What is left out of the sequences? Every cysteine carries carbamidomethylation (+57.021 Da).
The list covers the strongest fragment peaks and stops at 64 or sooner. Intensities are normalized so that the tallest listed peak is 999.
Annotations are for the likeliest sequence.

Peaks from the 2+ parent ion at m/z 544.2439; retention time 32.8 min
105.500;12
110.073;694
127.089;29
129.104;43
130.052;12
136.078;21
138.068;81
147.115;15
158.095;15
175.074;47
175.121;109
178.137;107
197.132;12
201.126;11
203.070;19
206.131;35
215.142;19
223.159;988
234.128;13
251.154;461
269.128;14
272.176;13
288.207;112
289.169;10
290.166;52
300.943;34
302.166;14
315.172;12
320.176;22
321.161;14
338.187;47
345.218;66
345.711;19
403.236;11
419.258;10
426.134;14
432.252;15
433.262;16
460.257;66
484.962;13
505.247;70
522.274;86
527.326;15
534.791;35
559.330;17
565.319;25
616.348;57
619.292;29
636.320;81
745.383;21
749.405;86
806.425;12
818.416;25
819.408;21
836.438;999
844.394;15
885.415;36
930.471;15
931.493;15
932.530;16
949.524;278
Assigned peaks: 175.121 [y1], 288.207 [y2], 403.236 [y3], 460.257 [y4], 559.330 [y5], 616.348 [y6], 885.415 [y9], 203.070 [b2], 158.095 [y1-NH3], 175.074 [a2]
Peptide: DSN(-nh3)GDGVGDLR, less likely, 35%
Precursor neutral mass: 1086.473 Da

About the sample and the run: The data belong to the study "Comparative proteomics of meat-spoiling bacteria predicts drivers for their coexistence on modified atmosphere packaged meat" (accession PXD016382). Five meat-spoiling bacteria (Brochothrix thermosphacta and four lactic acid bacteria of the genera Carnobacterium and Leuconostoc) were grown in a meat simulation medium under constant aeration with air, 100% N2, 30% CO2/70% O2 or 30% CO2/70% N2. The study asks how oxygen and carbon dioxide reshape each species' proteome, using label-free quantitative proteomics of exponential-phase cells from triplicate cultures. Conditions of this sample: material: bacterial cells; medium: meat simulation medium; time: exponential growth phase. The proteins were cleaved with trypsin. Data were collected with HCD fragmentation on Q Exactive HF-X.